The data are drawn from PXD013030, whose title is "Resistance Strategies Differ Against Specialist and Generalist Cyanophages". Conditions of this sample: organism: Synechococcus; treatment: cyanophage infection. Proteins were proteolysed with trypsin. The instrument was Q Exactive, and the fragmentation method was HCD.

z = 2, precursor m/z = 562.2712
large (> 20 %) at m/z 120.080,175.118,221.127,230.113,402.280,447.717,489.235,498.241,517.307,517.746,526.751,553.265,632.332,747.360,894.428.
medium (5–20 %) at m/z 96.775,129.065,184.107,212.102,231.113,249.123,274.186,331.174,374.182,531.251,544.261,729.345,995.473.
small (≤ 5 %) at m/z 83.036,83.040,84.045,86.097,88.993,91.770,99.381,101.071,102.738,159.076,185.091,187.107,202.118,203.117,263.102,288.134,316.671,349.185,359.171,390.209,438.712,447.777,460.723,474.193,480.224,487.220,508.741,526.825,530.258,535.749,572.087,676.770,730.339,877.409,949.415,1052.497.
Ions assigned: 175.118 [y1], 274.186 [y2], 402.280 [y3], 517.307 [y4], 632.332 [y5], 316.671 [y5 2+], 747.360 [y6], 374.182 [y6 2+], 894.428 [y7], 447.717 [y7 2+], 995.473 [y8], 498.241 [y8 2+], 1052.497 [y9], 526.751 [y9 2+], 129.065 [b2], 230.113 [b3], 949.415 [b9], 729.345 [y6-H2O], 730.339 [y6-NH3], 877.409 [y7-NH3], 438.712 [y7-H2O 2+], 489.235 [y8-H2O 2+], 517.746 [y9-H2O 2+], 212.102 [b3-H2O], 359.171 [b4-H2O], 474.193 [b5-H2O], 101.071 [a2], 202.118 [a3], 553.265 [precursor-H2O 2+], 159.076 [internal GT], 221.127 [internal TF-CO], 231.113 [internal TF-H2O], 249.123 [internal TF], 263.102 [internal FD], 120.080 [Imm-F]
Candidates, best first:
1) AGTFDDDKVR (confidence 99%)
Mods: none
Precursor error: -2.4 ppm
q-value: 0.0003
Neutral mass: 1122.528 Da
Order not shown by the fragments: none